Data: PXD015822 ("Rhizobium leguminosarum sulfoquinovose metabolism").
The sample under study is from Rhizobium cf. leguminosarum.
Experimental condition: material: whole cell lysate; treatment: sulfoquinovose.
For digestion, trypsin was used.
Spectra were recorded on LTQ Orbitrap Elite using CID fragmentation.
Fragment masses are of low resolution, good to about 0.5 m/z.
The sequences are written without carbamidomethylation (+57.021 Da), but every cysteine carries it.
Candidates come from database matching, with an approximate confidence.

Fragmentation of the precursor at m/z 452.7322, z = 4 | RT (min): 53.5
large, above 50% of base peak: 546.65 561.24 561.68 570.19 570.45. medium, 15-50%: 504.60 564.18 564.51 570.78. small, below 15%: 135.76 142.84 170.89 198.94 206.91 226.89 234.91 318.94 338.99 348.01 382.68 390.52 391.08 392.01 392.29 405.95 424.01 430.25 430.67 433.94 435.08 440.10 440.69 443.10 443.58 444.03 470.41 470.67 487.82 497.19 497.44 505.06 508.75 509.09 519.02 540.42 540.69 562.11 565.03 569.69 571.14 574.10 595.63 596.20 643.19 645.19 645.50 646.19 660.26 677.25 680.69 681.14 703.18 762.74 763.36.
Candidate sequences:
#1 VAIDAAHVHLFDAESGR, probability 95%
Modified residues: none; Calculated mass: 1806.9013 Da; Bonds covered: 6 of 16; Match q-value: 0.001; Residues the ladder does not order: D4-D12, S15-R17
Annotation:
318.94 y3
519.02 y5
762.74 y14(2+)
546.65 y15(3+)
570.45 y16(3+)
170.89 b2
645.19 b12(2+)
680.69 b13(2+)
505.06 b10-H2O(2+)